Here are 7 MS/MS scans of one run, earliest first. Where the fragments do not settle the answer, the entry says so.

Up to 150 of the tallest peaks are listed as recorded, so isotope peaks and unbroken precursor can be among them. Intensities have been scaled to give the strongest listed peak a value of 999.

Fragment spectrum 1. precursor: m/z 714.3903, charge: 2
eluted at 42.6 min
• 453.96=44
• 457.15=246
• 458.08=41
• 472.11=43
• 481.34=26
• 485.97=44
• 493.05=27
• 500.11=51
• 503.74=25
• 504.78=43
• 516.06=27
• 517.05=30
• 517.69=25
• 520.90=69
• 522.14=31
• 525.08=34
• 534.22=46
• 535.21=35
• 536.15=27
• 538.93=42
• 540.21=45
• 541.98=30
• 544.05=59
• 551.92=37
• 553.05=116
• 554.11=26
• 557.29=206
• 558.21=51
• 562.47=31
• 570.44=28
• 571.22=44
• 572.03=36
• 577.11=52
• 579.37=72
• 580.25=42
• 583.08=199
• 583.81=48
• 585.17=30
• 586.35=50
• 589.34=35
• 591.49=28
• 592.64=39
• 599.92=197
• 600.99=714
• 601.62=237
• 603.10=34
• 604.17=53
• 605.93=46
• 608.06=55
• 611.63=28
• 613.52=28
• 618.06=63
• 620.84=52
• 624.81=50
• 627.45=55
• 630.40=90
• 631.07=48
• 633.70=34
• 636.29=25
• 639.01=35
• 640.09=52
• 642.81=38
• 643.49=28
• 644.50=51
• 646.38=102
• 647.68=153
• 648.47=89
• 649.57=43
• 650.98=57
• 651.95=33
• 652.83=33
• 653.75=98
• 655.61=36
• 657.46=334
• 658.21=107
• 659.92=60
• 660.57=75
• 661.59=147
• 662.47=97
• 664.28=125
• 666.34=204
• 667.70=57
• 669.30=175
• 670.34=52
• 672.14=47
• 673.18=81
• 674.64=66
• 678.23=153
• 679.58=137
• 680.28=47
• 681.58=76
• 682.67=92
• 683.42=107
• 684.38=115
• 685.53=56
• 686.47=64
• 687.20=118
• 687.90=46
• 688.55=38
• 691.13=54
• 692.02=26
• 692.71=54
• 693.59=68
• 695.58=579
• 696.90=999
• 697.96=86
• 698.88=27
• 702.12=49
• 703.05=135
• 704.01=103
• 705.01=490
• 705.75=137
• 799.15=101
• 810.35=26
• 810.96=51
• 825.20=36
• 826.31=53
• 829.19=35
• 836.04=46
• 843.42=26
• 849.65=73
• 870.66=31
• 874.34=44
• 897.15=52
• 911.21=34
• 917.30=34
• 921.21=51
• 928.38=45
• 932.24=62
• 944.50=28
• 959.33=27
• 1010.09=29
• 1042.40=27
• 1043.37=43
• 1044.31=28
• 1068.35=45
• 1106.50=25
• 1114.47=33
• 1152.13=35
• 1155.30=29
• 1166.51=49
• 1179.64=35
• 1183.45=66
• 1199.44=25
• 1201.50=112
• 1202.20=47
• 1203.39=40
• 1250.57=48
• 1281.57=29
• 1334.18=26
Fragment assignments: 457.15: y4 | 684.38: y6 | 799.15: y7 | 928.38: y8 | 1114.47: y10 | 1201.50: y11 | 600.99: y11++ | 500.11: b5 | 843.42: b8 | 1281.57: b12 | 826.31: b8-NH3 | 705.01: precursor-H2O++ | 458.08: y4 13C | 685.53: y6 13C
Proposed peptide: LLSAN(deam)EDVKPVNK (0.45)

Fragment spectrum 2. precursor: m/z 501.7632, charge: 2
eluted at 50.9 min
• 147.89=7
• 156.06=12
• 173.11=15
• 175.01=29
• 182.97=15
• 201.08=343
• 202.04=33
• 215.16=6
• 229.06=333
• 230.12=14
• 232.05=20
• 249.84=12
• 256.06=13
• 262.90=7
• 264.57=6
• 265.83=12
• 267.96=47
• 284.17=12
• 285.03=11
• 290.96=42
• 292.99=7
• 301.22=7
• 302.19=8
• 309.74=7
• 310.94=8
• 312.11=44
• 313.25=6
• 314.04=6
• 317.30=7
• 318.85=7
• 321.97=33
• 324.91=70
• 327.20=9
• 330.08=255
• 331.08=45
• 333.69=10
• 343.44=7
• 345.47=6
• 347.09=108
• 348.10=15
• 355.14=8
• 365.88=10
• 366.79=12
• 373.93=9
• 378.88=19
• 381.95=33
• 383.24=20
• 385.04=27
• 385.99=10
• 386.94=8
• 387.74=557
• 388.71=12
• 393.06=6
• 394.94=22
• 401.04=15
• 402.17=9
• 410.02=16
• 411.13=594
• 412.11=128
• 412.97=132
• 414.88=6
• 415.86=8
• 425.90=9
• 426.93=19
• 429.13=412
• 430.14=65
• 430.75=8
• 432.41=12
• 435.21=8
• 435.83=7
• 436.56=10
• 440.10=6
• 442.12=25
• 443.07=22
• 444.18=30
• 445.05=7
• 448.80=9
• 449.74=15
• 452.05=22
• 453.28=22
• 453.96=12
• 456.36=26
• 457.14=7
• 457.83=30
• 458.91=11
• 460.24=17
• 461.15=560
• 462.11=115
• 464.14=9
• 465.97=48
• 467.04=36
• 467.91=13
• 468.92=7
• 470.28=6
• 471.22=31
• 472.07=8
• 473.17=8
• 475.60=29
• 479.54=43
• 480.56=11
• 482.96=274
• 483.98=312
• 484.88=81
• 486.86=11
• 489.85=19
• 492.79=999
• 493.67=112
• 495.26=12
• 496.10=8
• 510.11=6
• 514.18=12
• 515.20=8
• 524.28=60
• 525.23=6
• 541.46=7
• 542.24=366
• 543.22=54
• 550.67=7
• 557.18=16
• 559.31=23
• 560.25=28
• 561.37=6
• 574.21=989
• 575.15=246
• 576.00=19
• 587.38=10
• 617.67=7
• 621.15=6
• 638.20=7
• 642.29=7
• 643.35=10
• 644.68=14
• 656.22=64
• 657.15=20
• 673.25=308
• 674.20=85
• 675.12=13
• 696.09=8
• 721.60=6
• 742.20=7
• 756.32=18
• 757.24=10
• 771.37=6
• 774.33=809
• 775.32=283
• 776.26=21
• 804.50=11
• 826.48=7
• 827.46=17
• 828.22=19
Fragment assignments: 175.01: y1 | 347.09: y3 | 461.15: y4 | 574.21: y5 | 673.25: y6 | 774.33: y7 | 387.74: y7++ | 229.06: b2 | 330.08: b3 | 429.13: b4 | 542.24: b5 | 312.11: b3-H2O | 411.13: b4-H2O | 524.28: b5-H2O | 201.08: a2 | 492.79: precursor-H2O++ | 412.11: b4-H2O 13C | 430.14: b4 13C | 462.11: y4 13C | 525.23: b5-H2O 13C | 543.22: b5 13C | 575.15: y5 13C | 674.20: y6 13C | 775.32: y7 13C
Proposed peptide: DITVINN(deam)GR (0.95)

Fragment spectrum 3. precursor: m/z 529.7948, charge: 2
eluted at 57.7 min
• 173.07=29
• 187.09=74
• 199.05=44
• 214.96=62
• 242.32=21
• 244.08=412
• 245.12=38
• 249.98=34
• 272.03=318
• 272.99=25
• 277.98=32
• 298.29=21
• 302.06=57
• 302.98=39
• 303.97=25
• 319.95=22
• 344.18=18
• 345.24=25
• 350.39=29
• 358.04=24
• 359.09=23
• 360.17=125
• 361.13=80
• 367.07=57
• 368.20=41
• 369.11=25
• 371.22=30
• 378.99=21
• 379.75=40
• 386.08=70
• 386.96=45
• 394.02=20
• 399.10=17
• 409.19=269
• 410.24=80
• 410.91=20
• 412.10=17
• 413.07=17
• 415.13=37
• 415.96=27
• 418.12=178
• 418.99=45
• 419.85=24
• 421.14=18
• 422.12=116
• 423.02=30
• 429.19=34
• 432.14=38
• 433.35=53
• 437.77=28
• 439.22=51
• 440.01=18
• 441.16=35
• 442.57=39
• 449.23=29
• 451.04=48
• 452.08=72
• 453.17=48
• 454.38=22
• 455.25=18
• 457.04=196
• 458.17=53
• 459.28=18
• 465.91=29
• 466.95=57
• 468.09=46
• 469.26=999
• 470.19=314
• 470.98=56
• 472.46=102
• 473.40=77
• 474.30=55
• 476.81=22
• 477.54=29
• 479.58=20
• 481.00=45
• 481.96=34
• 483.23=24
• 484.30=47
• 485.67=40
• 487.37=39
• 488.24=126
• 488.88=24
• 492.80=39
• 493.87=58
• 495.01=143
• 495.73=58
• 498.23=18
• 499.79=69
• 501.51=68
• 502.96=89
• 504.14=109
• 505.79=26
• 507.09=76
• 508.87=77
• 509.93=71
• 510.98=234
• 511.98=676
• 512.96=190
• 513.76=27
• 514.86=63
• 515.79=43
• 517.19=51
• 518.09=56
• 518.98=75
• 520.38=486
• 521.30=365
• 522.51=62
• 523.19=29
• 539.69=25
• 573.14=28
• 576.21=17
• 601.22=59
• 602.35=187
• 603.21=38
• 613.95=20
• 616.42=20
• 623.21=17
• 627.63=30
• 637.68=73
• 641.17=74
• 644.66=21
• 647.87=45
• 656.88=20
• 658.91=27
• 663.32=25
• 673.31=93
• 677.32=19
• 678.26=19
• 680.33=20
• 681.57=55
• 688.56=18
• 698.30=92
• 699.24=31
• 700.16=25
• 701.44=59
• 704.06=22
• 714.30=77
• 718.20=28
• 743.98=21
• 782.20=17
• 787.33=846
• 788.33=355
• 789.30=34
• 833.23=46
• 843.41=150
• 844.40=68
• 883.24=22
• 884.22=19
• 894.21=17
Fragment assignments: no ion series assigned
Proposed peptide: unidentified

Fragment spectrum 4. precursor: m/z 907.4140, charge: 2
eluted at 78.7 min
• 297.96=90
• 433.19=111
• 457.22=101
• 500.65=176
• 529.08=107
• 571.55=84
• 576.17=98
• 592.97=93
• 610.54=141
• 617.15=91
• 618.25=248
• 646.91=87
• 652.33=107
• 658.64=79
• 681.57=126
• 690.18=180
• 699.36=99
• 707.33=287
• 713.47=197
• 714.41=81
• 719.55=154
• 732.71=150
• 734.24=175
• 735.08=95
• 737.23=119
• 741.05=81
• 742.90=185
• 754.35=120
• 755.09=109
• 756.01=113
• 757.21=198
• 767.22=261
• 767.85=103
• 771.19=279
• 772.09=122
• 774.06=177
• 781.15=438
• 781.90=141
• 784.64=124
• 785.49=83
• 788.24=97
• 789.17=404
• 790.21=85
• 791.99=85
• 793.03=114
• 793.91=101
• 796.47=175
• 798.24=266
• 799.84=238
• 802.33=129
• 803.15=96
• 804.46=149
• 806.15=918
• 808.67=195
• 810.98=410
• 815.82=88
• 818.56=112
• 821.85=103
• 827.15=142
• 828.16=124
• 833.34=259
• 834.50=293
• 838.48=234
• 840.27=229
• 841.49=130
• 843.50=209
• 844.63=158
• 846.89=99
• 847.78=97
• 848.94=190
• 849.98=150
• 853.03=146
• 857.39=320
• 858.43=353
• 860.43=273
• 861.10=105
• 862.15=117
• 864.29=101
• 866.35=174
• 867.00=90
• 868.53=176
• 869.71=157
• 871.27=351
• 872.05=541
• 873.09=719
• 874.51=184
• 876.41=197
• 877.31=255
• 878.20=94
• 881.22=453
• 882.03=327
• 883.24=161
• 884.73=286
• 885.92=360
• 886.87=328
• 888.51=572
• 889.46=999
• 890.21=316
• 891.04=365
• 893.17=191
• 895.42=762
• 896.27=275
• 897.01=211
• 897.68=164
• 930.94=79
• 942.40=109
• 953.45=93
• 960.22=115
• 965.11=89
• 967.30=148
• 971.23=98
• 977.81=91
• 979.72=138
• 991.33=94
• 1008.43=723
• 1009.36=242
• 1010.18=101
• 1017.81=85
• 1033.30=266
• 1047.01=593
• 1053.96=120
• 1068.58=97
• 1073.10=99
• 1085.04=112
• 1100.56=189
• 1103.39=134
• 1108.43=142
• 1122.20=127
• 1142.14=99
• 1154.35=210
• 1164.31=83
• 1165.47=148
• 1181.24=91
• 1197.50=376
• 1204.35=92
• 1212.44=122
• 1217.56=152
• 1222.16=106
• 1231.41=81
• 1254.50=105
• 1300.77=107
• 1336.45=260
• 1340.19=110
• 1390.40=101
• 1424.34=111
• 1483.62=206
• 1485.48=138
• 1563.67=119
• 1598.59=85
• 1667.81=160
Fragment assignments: 618.25: y5 | 781.15: y6 | 895.42: y7 | 1008.43: y8 | 1336.45: y11 | 1483.62: y12 | 1598.59: y13 | 592.97: b5 | 707.33: b6 | 806.15: b7 | 1033.30: b9 | 1667.81: b14 | 576.17: b5-NH3 | 690.18: b6-NH3 | 788.24: b7-H2O | 896.27: y7 13C | 1009.36: y8 13C
Proposed peptide: NTDFDNVLNYDLQN(deam)K (0.75); alternatively NTDFDNVLNYDLQ(deam)NK (0.20)
Positional isomers that this scan does not fully resolve.

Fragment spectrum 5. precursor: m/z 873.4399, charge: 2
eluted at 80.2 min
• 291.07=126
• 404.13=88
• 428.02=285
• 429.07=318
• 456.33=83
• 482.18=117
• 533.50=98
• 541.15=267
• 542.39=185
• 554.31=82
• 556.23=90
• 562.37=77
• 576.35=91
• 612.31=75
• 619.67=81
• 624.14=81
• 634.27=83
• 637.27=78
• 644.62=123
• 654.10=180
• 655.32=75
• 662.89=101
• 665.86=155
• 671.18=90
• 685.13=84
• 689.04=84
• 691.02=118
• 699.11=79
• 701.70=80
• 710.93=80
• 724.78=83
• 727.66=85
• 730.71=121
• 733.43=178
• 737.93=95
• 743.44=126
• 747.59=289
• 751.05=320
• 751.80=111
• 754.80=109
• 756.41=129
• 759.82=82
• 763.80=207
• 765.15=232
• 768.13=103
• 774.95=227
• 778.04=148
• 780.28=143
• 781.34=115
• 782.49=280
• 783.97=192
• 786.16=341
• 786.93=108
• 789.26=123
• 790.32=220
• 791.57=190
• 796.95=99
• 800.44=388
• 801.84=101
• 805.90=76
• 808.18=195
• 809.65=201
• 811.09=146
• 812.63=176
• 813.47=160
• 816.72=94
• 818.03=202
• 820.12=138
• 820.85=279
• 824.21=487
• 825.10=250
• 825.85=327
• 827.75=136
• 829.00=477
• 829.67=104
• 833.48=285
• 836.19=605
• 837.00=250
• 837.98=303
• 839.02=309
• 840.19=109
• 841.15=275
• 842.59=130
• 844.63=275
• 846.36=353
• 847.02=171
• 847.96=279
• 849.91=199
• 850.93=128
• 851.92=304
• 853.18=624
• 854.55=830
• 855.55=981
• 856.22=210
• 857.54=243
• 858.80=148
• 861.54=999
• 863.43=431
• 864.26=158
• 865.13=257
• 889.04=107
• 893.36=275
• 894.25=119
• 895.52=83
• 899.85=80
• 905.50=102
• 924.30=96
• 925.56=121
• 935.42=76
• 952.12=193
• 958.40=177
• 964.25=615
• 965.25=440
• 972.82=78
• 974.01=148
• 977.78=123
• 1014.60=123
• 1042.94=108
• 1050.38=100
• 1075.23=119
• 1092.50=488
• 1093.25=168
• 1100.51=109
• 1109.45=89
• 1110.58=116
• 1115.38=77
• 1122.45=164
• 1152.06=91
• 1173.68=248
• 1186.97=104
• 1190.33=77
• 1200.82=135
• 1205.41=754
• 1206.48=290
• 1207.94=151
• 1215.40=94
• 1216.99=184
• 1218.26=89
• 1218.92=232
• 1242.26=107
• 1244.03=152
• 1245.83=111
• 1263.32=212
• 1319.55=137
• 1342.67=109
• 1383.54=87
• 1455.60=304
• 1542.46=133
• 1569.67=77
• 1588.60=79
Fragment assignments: 291.07: y3 | 404.13: y4 | 893.36: y8 | 964.25: y9 | 1092.50: y10 | 1205.41: y11 | 428.02: b4 | 541.15: b5 | 853.18: b8 | 1455.60: b13 | 637.27: b6-NH3 | 894.25: y8 13C | 965.25: y9 13C | 1206.48: y11 13C
Proposed peptide: (cam)-LADAIIQAC(cam)DDVISGK (0.50)

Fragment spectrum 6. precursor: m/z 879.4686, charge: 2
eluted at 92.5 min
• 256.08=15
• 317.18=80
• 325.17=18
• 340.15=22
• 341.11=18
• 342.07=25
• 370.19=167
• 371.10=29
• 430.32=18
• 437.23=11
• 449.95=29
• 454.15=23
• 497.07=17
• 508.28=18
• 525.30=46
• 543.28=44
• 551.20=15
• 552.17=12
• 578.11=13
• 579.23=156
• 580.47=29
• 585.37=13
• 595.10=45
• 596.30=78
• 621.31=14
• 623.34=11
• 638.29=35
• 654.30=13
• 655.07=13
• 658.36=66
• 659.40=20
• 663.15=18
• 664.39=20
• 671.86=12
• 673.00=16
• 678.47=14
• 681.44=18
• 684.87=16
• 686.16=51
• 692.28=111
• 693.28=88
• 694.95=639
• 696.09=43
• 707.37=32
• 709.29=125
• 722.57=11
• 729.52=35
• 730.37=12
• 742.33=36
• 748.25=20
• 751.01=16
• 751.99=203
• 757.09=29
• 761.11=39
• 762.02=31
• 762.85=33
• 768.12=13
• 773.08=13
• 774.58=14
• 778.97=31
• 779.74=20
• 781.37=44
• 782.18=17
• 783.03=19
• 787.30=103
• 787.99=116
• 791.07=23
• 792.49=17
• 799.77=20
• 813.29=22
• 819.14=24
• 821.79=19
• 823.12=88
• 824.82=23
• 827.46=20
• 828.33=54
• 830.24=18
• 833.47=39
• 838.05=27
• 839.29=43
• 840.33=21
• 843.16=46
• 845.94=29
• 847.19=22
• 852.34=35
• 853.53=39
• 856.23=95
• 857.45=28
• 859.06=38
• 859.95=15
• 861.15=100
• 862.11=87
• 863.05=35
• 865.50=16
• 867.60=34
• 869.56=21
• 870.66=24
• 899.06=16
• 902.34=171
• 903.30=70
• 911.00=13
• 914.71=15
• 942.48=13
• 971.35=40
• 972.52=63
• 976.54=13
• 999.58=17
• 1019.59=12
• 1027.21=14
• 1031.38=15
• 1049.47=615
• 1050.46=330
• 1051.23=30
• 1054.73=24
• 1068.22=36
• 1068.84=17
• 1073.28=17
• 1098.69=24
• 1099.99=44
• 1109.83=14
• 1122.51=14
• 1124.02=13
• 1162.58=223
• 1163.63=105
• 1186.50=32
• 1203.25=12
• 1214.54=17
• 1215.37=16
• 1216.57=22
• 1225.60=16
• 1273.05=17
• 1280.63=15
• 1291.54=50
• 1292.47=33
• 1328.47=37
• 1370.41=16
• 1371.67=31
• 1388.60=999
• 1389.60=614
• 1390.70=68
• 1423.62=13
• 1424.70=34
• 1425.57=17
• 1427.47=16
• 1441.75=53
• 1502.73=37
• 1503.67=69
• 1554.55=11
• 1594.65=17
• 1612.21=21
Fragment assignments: 317.18: y3 | 902.34: y8 | 1049.47: y9 | 1162.58: y10 | 1291.54: y11 | 1388.60: y12 | 694.95: y12++ | 1502.73: y13 | 751.99: y13++ | 787.30: y14++ | 823.12: y15++ | 370.19: b4 | 596.30: b6 | 709.29: b7 | 856.23: b8 | 1441.75: b13 | 1371.67: y12-NH3 | 579.23: b6-NH3 | 692.28: b7-NH3 | 839.29: b8-NH3 | 1424.70: b13-NH3 | 342.07: a4 | 371.10: b4 13C | 840.33: b8-NH3 13C | 903.30: y8 13C | 1050.46: y9 13C | 1163.63: y10 13C | 1292.47: y11 13C | 1389.60: y12 13C | 1425.57: b13-NH3 13C
Proposed peptide: LAANPEIFEEN(deam)LVGIK (0.90)

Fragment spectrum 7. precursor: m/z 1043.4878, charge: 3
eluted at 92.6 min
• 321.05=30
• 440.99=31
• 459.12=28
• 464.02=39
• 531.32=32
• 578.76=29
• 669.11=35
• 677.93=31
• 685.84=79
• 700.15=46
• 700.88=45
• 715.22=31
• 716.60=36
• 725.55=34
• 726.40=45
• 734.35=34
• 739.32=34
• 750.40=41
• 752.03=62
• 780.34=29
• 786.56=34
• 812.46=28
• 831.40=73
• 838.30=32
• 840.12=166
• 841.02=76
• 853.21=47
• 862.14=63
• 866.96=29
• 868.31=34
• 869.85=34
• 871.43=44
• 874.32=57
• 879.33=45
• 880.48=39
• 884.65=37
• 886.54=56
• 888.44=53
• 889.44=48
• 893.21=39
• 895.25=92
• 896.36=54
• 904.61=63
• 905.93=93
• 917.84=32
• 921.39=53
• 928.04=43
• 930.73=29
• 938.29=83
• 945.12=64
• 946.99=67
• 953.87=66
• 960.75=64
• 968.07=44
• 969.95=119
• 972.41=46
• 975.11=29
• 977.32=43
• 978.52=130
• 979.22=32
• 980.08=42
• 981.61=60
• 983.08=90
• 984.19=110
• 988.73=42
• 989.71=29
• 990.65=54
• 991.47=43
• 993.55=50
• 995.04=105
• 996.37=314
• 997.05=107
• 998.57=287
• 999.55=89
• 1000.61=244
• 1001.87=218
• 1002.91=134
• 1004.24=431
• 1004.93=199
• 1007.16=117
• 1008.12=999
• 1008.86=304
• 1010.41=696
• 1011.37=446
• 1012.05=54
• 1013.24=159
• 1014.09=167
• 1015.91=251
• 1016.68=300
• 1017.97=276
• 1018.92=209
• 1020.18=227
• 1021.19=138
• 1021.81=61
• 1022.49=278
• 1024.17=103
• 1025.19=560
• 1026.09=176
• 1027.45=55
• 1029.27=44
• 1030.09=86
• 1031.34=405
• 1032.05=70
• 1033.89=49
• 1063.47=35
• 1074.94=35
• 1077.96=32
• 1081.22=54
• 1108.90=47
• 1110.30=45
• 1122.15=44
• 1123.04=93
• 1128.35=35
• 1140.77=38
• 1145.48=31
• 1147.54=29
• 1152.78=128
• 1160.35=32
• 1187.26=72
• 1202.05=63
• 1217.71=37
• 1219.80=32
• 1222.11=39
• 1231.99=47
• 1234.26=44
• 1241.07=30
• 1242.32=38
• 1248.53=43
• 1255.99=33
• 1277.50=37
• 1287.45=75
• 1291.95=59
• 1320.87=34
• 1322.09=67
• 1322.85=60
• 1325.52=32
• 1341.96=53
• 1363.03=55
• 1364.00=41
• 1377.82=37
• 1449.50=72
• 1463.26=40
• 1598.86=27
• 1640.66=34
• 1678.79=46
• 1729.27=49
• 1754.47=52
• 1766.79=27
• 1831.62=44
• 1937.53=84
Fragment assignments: 780.34: y7 | 888.44: y17++ | 1017.97: y19++ | 1678.79: b15 | 840.12: b15++ | 1010.41: b18++ | 978.52: b9-NH3 | 1030.09: b19-H2O++ | 1008.86: y19-H2O++ or y19-NH3++
Proposed peptide: FSMVINDSTVEELNVEPDGTGLSC(cam)SLADK at M+1 (0.30)

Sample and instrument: The sample analysed here came from Pieris rapae rapae. The study characterizes the sperm proteome of the Cabbage White butterfly, comparing fertilizing eupyrene sperm with anucleate apyrene sperm. Sperm morphs were separated by panning from wild-caught adult males, pooled three males per biological replicate (six per morph), and analyzed label-free with technical replicates. Recorded for this sample: health: wild-caught adult male. Peptides were produced with trypsin as the protease. Measured on Orbitrap Fusion Lumos (CID). Expect fragment mass errors of up to 0.5 m/z.